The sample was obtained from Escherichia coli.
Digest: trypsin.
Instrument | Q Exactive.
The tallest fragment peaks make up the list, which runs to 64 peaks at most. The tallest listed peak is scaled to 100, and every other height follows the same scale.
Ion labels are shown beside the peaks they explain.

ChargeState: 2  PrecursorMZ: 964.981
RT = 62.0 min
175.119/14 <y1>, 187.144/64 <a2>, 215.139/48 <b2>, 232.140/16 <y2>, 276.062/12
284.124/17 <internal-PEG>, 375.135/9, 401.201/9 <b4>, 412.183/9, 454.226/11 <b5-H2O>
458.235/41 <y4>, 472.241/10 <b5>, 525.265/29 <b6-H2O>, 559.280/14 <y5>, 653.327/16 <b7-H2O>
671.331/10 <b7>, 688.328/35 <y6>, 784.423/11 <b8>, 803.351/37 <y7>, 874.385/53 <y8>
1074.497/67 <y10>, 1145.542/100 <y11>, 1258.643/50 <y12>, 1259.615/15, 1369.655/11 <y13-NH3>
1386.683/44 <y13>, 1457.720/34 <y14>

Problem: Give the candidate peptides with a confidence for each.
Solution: TLADAAQLASLADETPEGR (99%)

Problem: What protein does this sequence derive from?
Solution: Potassium-transporting ATPase ATP-binding subunit (kdpB, Q8X9F9), residues 332 to 350.

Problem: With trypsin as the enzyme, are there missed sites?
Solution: Missed sites: 0.